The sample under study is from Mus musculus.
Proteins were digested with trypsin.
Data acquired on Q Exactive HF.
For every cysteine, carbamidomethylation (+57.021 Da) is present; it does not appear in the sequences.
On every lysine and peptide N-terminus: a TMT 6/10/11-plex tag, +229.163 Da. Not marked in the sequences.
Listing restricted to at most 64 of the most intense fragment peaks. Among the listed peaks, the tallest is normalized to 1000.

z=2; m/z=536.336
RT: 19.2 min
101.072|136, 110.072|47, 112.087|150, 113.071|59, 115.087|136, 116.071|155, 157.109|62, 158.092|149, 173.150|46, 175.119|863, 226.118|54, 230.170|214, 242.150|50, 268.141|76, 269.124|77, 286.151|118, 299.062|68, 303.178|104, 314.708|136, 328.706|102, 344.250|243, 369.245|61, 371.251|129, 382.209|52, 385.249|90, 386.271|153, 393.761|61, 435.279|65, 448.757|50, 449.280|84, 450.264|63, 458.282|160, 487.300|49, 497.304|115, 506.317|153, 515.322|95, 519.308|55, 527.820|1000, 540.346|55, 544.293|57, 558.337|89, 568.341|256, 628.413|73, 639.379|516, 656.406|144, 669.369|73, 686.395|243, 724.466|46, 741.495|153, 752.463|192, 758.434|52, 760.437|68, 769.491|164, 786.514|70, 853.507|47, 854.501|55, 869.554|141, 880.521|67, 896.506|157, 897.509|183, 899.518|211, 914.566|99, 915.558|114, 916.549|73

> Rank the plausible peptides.
1. RQAALQR - 99%

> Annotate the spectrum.
101.072 is imm. Q | 112.087 is imm. R-NH3 | 157.109 is y1-H2O | 158.092 is y1-NH3 | 175.119 is y1 | 230.170 is whole tag | 242.150 is internal LQ | 286.151 is y2-NH3 | 303.178 is y2 | 328.706 is b4 2+ | 385.249 is b5 2+ | 386.271 is b1 | 449.280 is b6 2+ | 487.300 is y4 | 497.304 is b2-NH3 | 527.820 is prec-NH3 2+ | 558.337 is y5 | 568.341 is b3-NH3 | 628.413 is a4 | 639.379 is b4-NH3 | 656.406 is b4 | 669.369 is y6-NH3 | 686.395 is y6 | 741.495 is a5 | 752.463 is b5-NH3 | 769.491 is b5 | 880.521 is b6-NH3

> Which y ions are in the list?
y1, y2, y4, y5 and y6.

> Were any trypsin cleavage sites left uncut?
1, located after R1.